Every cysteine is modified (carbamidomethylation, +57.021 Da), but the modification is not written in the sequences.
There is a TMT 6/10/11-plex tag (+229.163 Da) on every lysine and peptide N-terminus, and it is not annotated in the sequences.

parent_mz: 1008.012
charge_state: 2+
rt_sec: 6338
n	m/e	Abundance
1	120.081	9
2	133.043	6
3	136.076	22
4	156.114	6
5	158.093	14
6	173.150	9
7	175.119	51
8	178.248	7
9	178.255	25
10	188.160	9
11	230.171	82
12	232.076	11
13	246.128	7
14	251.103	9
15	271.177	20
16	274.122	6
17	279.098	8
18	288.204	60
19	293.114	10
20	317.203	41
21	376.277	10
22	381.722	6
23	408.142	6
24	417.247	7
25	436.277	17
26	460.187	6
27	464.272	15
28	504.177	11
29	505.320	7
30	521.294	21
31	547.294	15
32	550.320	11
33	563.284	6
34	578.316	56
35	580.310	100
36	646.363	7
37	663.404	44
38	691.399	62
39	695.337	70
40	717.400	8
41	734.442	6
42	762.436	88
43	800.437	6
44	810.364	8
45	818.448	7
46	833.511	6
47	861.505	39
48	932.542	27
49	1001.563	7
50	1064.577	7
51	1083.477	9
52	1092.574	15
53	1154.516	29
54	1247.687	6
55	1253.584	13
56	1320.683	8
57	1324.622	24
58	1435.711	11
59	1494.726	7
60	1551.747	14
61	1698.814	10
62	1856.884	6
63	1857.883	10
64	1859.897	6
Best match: SFGGIAVACIDDYELR
Confidence: 0.99
Formula: C86[13C]4H140N21[15N]O28S | Monoisotopic mass: 2014.0033 Da | Backbone bonds with an ion: 15 of 15 | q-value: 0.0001 | Protein's organism: Desulfitobacterium hafniense
Peak identities: imm(F) at 120.081; imm(C(cam)) at 133.043; imm(Y) at 136.076; y1-NH3 at 158.093; y1 at 175.119; cleaved tag at 230.171; internal AC at 232.076; internal CI-CO at 246.128; internal DY-CO at 251.103; y2-NH3 at 271.177; internal CI at 274.122; internal DY at 279.098; y2 at 288.204; internal YE at 293.114; b1 at 317.203; internal DYE at 408.142; y3 at 417.247; a2 at 436.277; internal ACID at 460.187; b2 at 464.272; internal CIDD at 504.177; b3 at 521.294; a4 at 550.320; y4-NH3 at 563.284; b4 at 578.316; y4 at 580.310; a5 at 663.404; b5 at 691.399; y5 at 695.337; a6 at 734.442; b6 at 762.436; y6 at 810.364; a7 at 833.511; b7 at 861.505; b8 at 932.542; a9 at 1064.577; y8 at 1083.477; b9 at 1092.574; y9 at 1154.516; y10 at 1253.584; b11 at 1320.683; y11 at 1324.622; b12 at 1435.711; y13 at 1494.726; y14 at 1551.747; y15 at 1698.814

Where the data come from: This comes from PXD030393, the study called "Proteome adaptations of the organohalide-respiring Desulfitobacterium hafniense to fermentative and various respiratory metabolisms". In terms of species, the sample is from Desulfitobacterium hafniense DCB-2. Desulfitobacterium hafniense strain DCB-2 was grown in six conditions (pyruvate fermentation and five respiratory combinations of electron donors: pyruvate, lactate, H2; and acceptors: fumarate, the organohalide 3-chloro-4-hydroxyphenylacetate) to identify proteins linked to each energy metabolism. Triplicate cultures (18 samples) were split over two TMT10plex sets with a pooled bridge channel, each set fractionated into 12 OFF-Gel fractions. Recorded for this sample: strain: DCB-2; material: cells; extract: OFF-Gel peptide fraction; fraction: 01. Proteins were digested with trypsin. The instrument was Orbitrap Fusion Lumos, and the fragmentation method was HCD.